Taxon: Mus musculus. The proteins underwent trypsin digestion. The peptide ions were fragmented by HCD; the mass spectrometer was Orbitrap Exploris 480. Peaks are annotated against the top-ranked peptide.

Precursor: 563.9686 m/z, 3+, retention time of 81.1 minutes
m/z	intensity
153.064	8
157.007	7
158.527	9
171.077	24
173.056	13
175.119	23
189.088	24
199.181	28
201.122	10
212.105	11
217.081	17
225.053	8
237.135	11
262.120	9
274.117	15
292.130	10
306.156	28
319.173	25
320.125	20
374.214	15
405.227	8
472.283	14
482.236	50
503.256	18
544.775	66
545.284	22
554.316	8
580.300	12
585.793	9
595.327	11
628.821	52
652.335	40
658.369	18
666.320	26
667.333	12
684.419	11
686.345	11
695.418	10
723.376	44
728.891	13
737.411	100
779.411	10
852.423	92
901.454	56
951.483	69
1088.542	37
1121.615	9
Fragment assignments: y1 (175.119); y3 (374.214); y4 (503.256); y5 (666.320); y6 (779.411); y12++ (737.411); b2 (217.081); a2 (189.088); int(PVRLTQ) (695.418)
Sequences that fit:
1) TDPVRLTQLYEQAR 0.99
PTMs: none
Calculated monoisotopic mass: 1688.8846 Da
Intensity explained: 21%
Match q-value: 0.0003
Species: Mus musculus
Further peaks fit a co-eluting peptide: DGFNPAHVEAGLYGSR (3+, m/z 563.94): b2 (173.056); y3 (319.173); b3 (320.125); y4 (482.236); y7 (723.376); y8 (852.423); y9 (951.483); y10 (1088.542)